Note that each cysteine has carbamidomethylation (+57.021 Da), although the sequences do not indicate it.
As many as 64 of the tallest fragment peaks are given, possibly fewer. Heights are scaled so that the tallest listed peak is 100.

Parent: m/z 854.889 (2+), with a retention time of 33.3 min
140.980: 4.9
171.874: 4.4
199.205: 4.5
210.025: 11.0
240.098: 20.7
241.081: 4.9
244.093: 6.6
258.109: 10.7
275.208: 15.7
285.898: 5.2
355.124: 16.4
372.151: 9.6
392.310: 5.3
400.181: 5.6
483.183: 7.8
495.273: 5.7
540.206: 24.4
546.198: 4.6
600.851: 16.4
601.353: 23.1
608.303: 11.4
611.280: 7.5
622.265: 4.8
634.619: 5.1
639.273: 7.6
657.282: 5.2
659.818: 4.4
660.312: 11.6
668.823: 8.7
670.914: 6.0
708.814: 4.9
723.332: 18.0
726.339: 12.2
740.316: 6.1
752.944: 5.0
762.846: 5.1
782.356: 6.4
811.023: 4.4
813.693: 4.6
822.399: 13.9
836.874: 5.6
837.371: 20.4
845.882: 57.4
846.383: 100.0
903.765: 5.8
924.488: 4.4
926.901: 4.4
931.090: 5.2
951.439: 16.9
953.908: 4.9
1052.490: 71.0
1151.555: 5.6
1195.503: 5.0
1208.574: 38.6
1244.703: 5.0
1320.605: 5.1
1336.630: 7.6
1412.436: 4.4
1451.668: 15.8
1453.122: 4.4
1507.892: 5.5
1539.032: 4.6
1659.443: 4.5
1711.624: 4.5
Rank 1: EQDQGVTEVDW(+31.99)DKK
P(correct): 0.90
Mods: dioxidation on W11; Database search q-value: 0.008
Peak labels:
mz,ion
240.098,b2-H2O
241.081,b2-NH3
244.093,int. QD
258.109,b2
275.208,y2
355.124,b3-H2O
372.151,int. QDQ
400.181,int. DQGV
483.183,b4-H2O
540.206,b5-H2O
608.303,y4
639.273,b6-H2O
657.282,b6
659.818,y11-H2O++
660.312,y11-NH3++
668.823,y11++
723.332,y5
726.339,y12++
740.316,b7-H2O
822.399,y6
845.882,prec-H2O++
846.383,prec-NH3++
951.439,y7
1052.490,y8
1151.555,y9
1208.574,y10
1336.630,y11
1451.668,y12

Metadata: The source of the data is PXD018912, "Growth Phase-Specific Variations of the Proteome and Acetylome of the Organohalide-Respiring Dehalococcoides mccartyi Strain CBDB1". The origin of the sample is Dehalococcoides mccartyi CBDB1. Sample conditions: strain: CBDB1; material: cells; medium: carbonate-buffered synthetic medium with acetate, hydrogen and 1,2,3-trichlorobenzene. Enzyme: trypsin.